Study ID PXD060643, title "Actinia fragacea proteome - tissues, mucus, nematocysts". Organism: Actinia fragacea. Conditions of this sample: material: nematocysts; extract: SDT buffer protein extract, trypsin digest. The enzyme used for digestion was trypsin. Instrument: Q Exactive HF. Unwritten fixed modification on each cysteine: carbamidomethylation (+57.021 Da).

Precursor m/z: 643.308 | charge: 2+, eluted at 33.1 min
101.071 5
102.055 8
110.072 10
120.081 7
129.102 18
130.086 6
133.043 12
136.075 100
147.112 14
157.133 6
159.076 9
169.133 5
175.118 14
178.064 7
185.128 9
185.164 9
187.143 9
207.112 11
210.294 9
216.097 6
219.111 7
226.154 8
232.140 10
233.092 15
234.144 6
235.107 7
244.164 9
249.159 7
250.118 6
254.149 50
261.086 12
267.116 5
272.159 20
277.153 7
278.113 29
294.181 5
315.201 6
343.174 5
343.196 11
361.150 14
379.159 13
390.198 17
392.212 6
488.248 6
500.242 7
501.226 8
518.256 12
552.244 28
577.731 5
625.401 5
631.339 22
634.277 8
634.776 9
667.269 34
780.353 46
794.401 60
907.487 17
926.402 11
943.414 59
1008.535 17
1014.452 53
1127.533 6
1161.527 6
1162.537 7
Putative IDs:
* GTIAYIDCGTSK - firm
Theoretical neutral mass: 1284.6020 Da | Matched intensity: 56% | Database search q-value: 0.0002 | From protein: Probable protein disulfide-isomerase A4 isoform X1 (LOC116305047, A0A6P8IXX3) | Measured neutral mass: 1284.601 Da
Annotated peaks: 129.102 y1-H2O; 130.086 y1-NH3; 133.043 C(cam) immonium; 136.075 Y immonium; 147.112 y1; 157.133 internal-IA-CO; 159.076 b2; 185.128 internal-IA; 207.112 internal-AY-CO; 234.144 y2; 235.107 internal-AY; 244.164 a3; 249.159 internal-YI-CO; 254.149 b3-H2O; 272.159 b3; 277.153 internal-YI; 315.201 a4; 343.196 b4; 392.212 y4; 488.248 b5-H2O; 552.244 y5; 667.269 y6; 780.353 y7; 943.414 y8; 1014.452 y9; 1127.533 y10
Further peaks fit a co-eluting peptide: YNTIYLQNEK, charge 2, m/z 643.32; its peaks: 278.113 b2; 379.159 b3; 390.198 y3; 518.256 y4; 631.339 y5; 794.401 y6; 907.487 y7; 1008.535 y8